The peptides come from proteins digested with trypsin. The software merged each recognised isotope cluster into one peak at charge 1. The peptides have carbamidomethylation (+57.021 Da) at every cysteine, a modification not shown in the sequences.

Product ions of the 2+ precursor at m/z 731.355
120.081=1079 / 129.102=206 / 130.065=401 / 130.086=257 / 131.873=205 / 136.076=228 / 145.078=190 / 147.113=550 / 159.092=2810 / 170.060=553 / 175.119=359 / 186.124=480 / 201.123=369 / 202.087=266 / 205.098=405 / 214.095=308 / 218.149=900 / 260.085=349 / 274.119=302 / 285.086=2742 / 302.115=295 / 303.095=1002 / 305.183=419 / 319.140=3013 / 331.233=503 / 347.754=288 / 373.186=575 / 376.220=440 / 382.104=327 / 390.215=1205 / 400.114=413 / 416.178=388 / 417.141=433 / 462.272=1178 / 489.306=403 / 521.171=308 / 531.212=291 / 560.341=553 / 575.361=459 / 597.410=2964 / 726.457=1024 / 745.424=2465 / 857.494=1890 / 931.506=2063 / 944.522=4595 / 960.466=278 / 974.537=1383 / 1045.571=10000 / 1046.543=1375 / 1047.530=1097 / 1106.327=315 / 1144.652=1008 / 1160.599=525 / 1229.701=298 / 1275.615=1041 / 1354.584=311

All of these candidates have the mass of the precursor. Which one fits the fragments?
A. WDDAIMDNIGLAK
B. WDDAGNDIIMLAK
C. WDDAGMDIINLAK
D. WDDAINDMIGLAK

(B)
Ion matches (b and y): 9 for A, 11 for B, 9 for C and 9 for D.

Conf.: 99%
Matched peaks:
y1-H2O: 129.102
y1-NH3: 130.086
y1: 147.113
imm. W: 159.092
y2-NH3: 201.123
y2: 218.149
a2: 274.119
b2: 302.115
y3: 331.233
b3: 417.141
y4: 462.272
y5: 575.361
y9: 974.537
y10: 1045.571
y11: 1160.599
y12: 1275.615